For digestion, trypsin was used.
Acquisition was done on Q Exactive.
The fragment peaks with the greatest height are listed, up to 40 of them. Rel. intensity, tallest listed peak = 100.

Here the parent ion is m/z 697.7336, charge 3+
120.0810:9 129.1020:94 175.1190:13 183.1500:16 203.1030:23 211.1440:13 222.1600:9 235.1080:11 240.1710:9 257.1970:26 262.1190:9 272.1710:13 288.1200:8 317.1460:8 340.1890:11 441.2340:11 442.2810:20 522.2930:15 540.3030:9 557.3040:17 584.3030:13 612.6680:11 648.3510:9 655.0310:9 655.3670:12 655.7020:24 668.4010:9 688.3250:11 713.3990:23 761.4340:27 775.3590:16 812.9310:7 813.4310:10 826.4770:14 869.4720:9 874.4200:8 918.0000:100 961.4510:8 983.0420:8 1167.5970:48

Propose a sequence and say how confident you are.
KKPLETVKPEDLGVDVAPR
P(correct): 99%

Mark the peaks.
175.1190 y1, 272.1710 y2, 442.2810 y4, 557.3040 y5, 713.3990 y7, 826.4770 y8, 1167.5970 y11, 584.3030 y11++, 648.3510 y12++, 812.9310 y15++, 869.4720 y16++, 918.0000 y17++, 655.0310 y18+++, 257.1970 b2, 129.1020 b2++, 240.1710 b2-NH3, 183.1500 internal PL-CO, 211.1440 internal PL, 340.1890 internal PLE, 441.2340 internal PLET, 540.3030 internal PLETV, 668.4010 internal PLETVK, 655.3670 y18+++ 13C, 655.7020 y18+++ 13C2, 813.4310 y15++ 13C